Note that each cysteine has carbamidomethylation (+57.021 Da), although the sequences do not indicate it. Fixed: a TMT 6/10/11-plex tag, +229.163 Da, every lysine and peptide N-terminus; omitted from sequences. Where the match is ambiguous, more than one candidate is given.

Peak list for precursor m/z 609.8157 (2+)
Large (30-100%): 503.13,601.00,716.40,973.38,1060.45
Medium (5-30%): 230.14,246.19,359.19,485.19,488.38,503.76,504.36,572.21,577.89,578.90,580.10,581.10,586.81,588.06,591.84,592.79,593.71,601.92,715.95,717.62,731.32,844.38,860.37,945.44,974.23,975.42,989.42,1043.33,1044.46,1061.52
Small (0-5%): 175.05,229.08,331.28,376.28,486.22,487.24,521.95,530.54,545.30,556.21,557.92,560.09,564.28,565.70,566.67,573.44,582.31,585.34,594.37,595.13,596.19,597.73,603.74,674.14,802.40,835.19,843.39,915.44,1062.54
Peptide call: EELDQEAR - secure, 99%
Chemical formula: C47[13C]4H84N13[15N]O20; Calculated monoisotopic mass: 1217.6091 Da; Precursor mass error: +6.4 ppm; Bond coverage: 6 of 7; Protein: Der GTPase-activating protein YihI (yihI, P0A8H6); Location: 22-29; Taxon: Escherichia coli
Fragment matches: 175.05 y1; 229.08 y2-NH3; 246.19 y2; 331.28 a1; 359.19 b1; 485.19 y4-H2O; 488.38 b2; 503.13 y4; 601.00 p-H2O++; 716.40 b4; 731.32 y6; 843.39 y7-NH3; 844.38 b5; 860.37 y7; 945.44 a6; 973.38 b6; 974.23 b6 isotope; 1044.46 b7

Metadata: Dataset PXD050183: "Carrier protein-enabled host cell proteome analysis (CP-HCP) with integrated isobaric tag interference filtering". Taxon: Escherichia coli. Digest: trypsin. Precursors were fragmented using CID; instrument: Orbitrap Fusion. Expect fragment mass errors of up to 0.5 m/z.